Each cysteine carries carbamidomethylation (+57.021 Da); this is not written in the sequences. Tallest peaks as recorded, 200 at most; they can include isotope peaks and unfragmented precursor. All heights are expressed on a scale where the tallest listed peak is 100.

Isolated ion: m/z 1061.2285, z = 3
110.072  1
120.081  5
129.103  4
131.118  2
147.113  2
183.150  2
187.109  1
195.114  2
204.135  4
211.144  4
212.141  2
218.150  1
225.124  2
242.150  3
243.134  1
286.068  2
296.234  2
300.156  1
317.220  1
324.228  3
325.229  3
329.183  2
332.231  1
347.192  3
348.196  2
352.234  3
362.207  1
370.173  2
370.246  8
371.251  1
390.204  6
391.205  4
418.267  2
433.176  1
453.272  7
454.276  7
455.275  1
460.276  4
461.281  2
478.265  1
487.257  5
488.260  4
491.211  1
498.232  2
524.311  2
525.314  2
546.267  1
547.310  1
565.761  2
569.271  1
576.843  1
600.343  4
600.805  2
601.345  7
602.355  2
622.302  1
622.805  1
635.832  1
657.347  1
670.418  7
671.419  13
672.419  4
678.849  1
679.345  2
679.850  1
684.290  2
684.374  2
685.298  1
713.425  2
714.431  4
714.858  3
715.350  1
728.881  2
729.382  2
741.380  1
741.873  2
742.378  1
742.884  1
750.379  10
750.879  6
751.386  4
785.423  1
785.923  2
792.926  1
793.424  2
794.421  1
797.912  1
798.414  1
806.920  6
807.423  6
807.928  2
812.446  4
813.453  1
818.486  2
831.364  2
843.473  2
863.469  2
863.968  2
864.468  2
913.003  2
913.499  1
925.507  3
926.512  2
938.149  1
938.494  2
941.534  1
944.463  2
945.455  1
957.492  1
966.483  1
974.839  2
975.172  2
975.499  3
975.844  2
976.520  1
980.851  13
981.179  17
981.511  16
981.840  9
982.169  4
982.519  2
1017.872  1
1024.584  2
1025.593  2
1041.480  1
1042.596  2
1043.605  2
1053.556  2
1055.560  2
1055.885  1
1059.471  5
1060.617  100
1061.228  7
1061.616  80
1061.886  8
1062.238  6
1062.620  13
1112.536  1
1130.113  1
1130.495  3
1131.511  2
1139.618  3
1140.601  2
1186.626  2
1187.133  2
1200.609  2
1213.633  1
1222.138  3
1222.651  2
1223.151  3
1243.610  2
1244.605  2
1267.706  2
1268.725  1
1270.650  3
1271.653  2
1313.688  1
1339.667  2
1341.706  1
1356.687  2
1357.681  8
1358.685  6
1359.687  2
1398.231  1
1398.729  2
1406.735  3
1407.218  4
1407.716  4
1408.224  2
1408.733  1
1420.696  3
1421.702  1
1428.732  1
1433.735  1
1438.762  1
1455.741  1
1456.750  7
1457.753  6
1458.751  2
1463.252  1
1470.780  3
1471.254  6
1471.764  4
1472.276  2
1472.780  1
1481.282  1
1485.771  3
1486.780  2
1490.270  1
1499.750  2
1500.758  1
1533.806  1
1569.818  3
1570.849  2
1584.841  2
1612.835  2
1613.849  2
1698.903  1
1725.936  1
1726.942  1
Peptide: KIQPGSQQADFLDALIVSMDVIQHETIGK (prob. 0.98)
PTMs: none
Formula: C140H229N37O45S
Explained intensity: 29%
Backbone bonds with an ion: 21 of 28
Protein match: X-ray repair cross-complementing protein 5 (XRCC5, P13010)
Organism: Homo sapiens
Neutral mass: 3180.664 Da
Stretches of unproven order: K1-Q3, P4-G5, S6-Q7, Q8-A9, D10-F11, I22-Q23
Interpreted peaks: 110.072 = immonium H, 120.081 = immonium F, 129.103 = y1-H2O, 147.113 = y1, 187.109 = y2-NH3, 204.135 = y2, 300.156 = LDA internal, 317.220 = y3, 352.234 = b3-H2O, 370.173 = QPGS internal, 370.246 = b3, 371.251 = b3 isotope, 418.267 = y4, 433.176 = VSMD internal, 491.211 = DFLD internal, 498.232 = PGSQQ internal, 524.311 = b5, 525.314 = b5 isotope, 547.310 = y5, 569.271 = PGSQQA internal, 600.805 = b11++, 635.832 = y11++, 657.347 = b12++, 679.345 = y12++, 679.850 = y12++ isotope, 684.374 = y6, 714.858 = b13++, 728.881 = y13++, 729.382 = y13++ isotope, 741.380 = b14-H2O++, 741.873 = b14-NH3++, 742.378 = b14-NH3++ isotope, 742.884 = b14-NH3++ 2nd isotope, 750.379 = b14++, 750.879 = b14++ isotope, 751.386 = b14++ 2nd isotope, 785.423 = y14++, 797.912 = b15-H2O++, 798.414 = b15-H2O++ isotope, 806.920 = b15++, 807.423 = b15++ isotope, 807.928 = b15++ 2nd isotope, 863.469 = b16++, 863.968 = b16++ isotope, 864.468 = b16++ 2nd isotope, 913.003 = b17++, 913.499 = b17++ isotope, 925.507 = y8, 926.512 = y8 isotope, 938.149 = y26+++, 938.494 = b9, 1024.584 = y9, 1025.593 = y9 isotope, 1055.560 = parent-NH3+++, 1061.228 = parent+++, 1139.618 = y10, 1200.609 = b11, 1213.633 = y22-NH3++, 1222.138 = y22++, 1222.651 = y22++ isotope, 1223.151 = y22++ 2nd isotope, 1270.650 = y11, 1271.653 = y11 isotope, 1313.688 = b12, 1339.667 = y12-H2O, 1357.681 = y12, 1358.685 = y12 isotope, 1359.687 = y12 2nd isotope, 1406.735 = y26++, 1428.732 = b13, 1438.762 = y13-H2O, 1456.750 = y13, 1457.753 = y13 isotope, 1458.751 = y13 2nd isotope, 1471.764 = a14, 1472.780 = a14 isotope, 1481.282 = b27-NH3++, 1499.750 = b14, 1500.758 = b14 isotope, 1569.818 = y14, 1584.841 = a15, 1612.835 = b15, 1613.849 = b15 isotope, 1725.936 = b16, 1726.942 = b16 isotope

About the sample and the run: Origin (species): Homo sapiens. Ion dissociation was performed by HCD.